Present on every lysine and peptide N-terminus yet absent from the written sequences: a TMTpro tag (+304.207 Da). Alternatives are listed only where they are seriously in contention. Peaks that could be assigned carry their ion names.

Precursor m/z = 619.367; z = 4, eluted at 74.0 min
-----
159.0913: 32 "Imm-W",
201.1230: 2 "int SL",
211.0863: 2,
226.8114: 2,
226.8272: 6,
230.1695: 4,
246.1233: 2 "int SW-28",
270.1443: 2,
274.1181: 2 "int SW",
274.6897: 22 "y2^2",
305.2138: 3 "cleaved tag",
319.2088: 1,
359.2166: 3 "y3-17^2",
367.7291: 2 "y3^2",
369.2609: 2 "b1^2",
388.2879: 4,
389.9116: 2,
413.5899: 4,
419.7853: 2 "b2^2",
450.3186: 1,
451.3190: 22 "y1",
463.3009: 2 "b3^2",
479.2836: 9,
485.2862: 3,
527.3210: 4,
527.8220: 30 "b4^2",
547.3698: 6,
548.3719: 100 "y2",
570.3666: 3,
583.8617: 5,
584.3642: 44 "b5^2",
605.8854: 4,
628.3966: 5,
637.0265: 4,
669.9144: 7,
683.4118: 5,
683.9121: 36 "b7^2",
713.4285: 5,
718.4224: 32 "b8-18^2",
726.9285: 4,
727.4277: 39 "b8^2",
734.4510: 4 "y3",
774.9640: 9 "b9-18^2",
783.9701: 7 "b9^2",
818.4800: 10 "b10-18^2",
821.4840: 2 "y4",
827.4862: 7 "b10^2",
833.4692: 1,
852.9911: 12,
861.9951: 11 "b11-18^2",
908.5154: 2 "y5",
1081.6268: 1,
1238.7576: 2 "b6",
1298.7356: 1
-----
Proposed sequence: KTSELAQSLSSWPK - 99%
Mods: only the fixed ones
Molecular formula: C93[13C]21H187N21[15N]6O32
Matched intensity: 80%
Bond coverage: 13 of 13
Observed mass: 2473.439 Da
Residues whose order the peaks leave open: none

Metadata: The digesting enzyme was trypsin. These spectra were measured on Orbitrap Fusion Lumos.